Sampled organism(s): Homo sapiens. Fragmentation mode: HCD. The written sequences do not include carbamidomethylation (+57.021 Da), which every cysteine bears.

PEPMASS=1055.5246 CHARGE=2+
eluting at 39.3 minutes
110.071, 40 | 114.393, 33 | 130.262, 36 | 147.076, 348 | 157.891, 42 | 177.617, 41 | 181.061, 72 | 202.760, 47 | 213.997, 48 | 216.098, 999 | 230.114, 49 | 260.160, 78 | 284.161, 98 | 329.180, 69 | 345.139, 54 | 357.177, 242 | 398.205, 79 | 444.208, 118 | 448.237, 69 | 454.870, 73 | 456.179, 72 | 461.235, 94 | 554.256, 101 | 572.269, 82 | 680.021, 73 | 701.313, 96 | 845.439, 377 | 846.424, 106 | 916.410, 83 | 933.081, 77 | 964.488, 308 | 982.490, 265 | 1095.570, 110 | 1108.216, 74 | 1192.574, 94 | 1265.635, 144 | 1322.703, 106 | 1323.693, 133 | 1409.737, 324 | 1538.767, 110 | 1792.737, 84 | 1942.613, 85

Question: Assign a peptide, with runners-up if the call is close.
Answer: SQLDQESGAVIHPATQTSLQ - 0.99

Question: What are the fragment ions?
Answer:
y1	147.076
y2	260.160
y4	448.237
y8	845.439
y9	982.490
y10	1095.570
y13	1322.703
y14	1409.737
y15	1538.767
b2	216.098
b3	329.180
b4	444.208
b5	572.269
b6	701.313
b9	916.410
b12	1265.635
y9-H2O	964.488
b5-H2O	554.256
int. TQ	230.114
int. QES	345.139
int. QLD	357.177
int. PATQ	398.205
imm. H	110.071

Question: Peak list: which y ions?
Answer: y1, y2, y4, y8, y9, y10, y13, y14 and y15.

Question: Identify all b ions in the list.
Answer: b2, b3, b4, b5, b6, b9 and b12.